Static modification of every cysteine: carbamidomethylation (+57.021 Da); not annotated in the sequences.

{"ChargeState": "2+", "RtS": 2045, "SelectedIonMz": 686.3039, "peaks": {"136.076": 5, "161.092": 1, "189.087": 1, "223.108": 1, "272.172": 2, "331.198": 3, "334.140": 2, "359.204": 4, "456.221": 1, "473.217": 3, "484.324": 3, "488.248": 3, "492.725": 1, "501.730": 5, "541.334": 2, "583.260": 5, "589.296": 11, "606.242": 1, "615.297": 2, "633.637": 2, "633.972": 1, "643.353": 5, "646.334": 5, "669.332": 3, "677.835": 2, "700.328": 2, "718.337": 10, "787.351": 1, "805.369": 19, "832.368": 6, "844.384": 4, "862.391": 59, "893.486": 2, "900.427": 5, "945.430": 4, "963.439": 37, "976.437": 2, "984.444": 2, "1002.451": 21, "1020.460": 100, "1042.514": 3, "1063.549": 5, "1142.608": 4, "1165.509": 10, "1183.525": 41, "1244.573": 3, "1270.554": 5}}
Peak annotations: 272.172: y2; 359.204: y3; 488.248: y4; 589.296: y5; 718.337: y6; 805.369: y7; 862.391: y8; 963.439: y9; 1020.460: y10; 1183.525: y11; 1270.554: y12; 189.087: b2; 700.328: y6-18; 844.384: y8-18; 945.430: y9-18; 473.217: y9-18^2+; 1002.451: y10-18; 501.730: y10-18^2+; 1165.509: y11-18; 583.260: y11-18^2+; 334.140: b3-18; 161.092: a2; 136.076: imm. Y
Rank 1: TSYGTGSETESPR, probability 0.99
Elemental formula: C55H86N16O25; Theoretical neutral mass: 1370.5950 Da; Error: -1.3 ppm; Share of listed intensity explained: 84%; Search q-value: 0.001; Protein: Fibrinogen alpha chain (FGA, P02671); Organism: Homo sapiens; Cleavage: one end was not made by the enzyme; Residues whose order the peaks leave open: P12-R13

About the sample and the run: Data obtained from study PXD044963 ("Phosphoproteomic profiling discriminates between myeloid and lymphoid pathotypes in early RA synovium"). The biological material was derived from Homo sapiens. Conditions of this sample: material: synovial tissue biopsy; clinical group: rheumatoid arthritis, lymphoid pathotype; treatment: none (treatment-naive); extract: total proteome. Proteins were digested with trypsin. The instrument used was Q Exactive.